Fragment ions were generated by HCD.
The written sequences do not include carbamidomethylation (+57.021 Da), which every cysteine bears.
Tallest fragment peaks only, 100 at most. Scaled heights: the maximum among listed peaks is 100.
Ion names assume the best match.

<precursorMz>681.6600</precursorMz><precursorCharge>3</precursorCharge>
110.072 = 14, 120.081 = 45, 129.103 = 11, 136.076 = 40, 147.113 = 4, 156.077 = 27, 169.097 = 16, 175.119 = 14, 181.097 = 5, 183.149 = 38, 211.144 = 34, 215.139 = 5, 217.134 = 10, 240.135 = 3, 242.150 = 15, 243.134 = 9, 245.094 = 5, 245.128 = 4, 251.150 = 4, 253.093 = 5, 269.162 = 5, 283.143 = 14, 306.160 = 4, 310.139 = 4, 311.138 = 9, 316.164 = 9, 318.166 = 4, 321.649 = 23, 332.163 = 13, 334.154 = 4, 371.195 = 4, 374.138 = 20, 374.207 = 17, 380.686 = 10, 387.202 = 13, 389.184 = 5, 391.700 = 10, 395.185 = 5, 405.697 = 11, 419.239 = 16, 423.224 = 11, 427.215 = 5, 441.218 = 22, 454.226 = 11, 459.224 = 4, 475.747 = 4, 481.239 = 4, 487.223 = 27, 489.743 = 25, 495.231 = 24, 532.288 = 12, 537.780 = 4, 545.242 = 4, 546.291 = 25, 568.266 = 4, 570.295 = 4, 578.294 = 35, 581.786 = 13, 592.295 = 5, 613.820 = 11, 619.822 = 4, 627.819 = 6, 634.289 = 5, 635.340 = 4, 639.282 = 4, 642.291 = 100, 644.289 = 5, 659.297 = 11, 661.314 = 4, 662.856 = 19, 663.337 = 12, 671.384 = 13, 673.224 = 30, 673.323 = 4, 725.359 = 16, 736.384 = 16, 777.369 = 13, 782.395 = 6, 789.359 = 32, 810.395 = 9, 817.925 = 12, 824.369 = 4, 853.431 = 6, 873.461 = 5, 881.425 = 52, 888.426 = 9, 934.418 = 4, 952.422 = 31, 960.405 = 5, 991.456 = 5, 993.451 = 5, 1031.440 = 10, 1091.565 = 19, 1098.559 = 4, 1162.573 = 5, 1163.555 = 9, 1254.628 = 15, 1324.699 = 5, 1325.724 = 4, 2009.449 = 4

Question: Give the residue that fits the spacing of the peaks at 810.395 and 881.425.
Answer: Observed 71.030, residue mass 71.037, matched to alanine (A).

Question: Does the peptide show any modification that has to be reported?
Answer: Yes. Mods: oxidation on M14.

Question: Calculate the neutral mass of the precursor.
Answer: Neutral mass: 2041.958 Da; formula: (m/z − 1.00728) × 3.

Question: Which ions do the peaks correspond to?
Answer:
110.072,Imm-H
120.081,Imm-F
136.076,Imm-Y
156.077,y1
169.097,int(PA)
183.149,int(PL-CO)
211.144,int(PL)
215.139,int(EL-CO)
217.134,int(FP-CO)
243.134,int(EL)
245.094,int(PM[Oxidation])
245.128,int(FP)
251.150,y2-H2O
253.093,int(DH)
269.162,y2
283.143,int(YF-CO)
311.138,int(YF)
316.164,int(PAF)
321.649,y5++
332.163,b6++
374.138,int(PM[Oxidation]E)
374.207,int(PLY)
387.202,int(PAFA)
395.185,y6++
405.697,b7++
441.218,b8++
481.239,b9-NH3++
487.223,int(PM[Oxidation]EL)
489.743,b9++
495.231,b4
537.780,b10-NH3++
545.242,y4
546.291,b10++
578.294,y5-CH4SO
581.786,y9++
592.295,b5
627.819,b11++
642.291,y5
725.359,y6-CH4SO
782.395,a7
789.359,y6
810.395,b7
853.431,a8
881.425,b8
888.426,y7-CH4SO
934.418,y7-H2O
952.422,y7
1091.565,b10
1098.559,y9-CH4SO
1162.573,y9
1254.628,b11

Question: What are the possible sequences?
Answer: NKDHPAFAPLYFPM[Oxidation]ELH (0.90)

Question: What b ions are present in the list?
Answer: b4, b5, b6, b7, b8, b9, b10 and b11.